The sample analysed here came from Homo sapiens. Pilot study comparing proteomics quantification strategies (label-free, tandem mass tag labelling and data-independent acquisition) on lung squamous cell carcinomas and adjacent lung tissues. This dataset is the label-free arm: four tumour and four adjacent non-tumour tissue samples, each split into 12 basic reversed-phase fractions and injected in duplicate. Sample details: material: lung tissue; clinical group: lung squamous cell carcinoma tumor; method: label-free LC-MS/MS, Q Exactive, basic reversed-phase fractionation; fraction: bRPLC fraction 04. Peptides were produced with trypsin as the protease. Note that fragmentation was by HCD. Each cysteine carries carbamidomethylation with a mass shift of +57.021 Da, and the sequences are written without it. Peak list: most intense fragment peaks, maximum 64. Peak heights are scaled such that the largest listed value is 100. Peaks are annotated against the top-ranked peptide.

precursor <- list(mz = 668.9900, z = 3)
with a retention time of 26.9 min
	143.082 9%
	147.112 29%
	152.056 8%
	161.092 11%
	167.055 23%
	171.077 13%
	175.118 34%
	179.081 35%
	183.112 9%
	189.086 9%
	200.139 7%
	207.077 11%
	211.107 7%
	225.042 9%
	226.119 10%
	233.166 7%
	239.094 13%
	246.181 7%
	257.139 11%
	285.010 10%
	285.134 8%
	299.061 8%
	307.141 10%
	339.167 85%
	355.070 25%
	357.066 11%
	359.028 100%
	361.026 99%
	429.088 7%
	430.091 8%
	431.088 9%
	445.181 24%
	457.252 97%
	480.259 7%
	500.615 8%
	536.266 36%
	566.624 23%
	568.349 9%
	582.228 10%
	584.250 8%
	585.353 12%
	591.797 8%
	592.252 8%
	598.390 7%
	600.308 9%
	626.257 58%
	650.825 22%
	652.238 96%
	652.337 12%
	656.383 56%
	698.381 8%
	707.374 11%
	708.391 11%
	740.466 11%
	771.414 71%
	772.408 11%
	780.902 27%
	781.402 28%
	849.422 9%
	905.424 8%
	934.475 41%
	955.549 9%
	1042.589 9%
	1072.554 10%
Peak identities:
175.118: y1
457.252: y4
585.353: y5
656.383: y6
771.414: y7
934.475: y8
536.266: y9^2
600.308: y10^2
650.825: y11^2
707.374: y12^2
780.902: y13^2
849.422: y14^2
566.624: y14^3
207.077: b1
445.181: b3
592.252: b4
591.797: y10-NH3^2
179.081: a1
480.259: int LTQH
781.402: y13^2 iso1
Ranking:
- (+43.01)-YTHFLTQHYDAKPQGR, 90%
Elemental formula: C90H129N27O26
Monoisotopic mass: 2003.9602 Da
Share of listed intensity explained: 40%
Backbone bonds with an ion: 13 of 15
Species: Homo sapiens
Stretches of unproven order: P13-G15